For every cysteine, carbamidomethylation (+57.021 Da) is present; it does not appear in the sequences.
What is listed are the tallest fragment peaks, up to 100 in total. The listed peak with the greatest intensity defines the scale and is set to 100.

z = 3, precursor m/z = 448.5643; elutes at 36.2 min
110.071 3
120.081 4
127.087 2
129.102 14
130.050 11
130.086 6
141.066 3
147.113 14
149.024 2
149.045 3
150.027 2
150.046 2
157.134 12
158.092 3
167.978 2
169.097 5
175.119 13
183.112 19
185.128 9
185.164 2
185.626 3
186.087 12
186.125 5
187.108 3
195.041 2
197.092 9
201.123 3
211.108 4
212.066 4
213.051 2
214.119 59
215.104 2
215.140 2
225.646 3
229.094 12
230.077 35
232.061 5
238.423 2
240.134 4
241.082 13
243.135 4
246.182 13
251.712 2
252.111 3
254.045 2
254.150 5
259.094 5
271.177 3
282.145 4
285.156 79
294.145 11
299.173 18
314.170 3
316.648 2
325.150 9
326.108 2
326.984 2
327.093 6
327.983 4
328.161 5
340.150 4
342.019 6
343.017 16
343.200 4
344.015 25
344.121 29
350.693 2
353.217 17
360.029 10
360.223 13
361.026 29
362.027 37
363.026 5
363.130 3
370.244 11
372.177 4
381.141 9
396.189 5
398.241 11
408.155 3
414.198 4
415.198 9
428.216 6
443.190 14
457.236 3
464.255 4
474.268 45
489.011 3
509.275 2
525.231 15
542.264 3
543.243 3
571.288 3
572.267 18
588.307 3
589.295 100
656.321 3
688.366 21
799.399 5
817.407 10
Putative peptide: VNAIEEVN[Deamidated]NNVK (probable)
Theoretical neutral mass: 1342.6729 Da
Precursor mass error: -1.3 ppm
Intensity explained: 62%
Bond coverage: 10 of 11
Protein match: ADP-ribosylation factor-binding protein GGA1 (GGA1, Q9UJY5)
Residues: 215-226
Taxon: Homo sapiens
Neutral mass: 1342.671 Da
Peak assignments:
m/z 129.10: y(1)-18
m/z 130.09: y(1)-17
m/z 147.11: y(1)
m/z 157.13: internal AI-28
m/z 158.09: internal NA-28
m/z 185.13: internal AI
m/z 186.09: internal NA
m/z 186.13: a(2)
m/z 187.11: internal VN[Deamidated]-28
m/z 197.09: b(2)-17
m/z 214.12: b(2)
m/z 215.10: internal VN[Deamidated]
m/z 215.14: internal IE-28
m/z 229.09: internal NN
m/z 230.08: internal N[Deamidated]N
m/z 241.08: internal EE-18
m/z 243.14: internal IE
m/z 246.18: y(2)
m/z 259.09: internal EE
m/z 285.16: b(3)
m/z 299.17: internal NAI
m/z 314.17: internal AIE
m/z 328.16: internal NNV
m/z 343.20: y(3)-17
m/z 344.12: internal N[Deamidated]NN
m/z 360.22: y(3)
m/z 370.24: a(4)
m/z 372.18: internal IEE
m/z 398.24: b(4)
m/z 428.22: internal NAIE
m/z 443.19: internal VN[Deamidated]NN
m/z 457.24: y(4)-17
m/z 474.27: y(4)
m/z 509.28: b(5)-18
m/z 572.27: y(5)-17
m/z 589.30: y(5)
m/z 656.32: b(6)
m/z 688.37: y(6)
m/z 799.40: y(7)-18
m/z 817.41: y(7)

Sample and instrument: Sample species: Homo sapiens. The protease here was trypsin. The fragments were produced by HCD.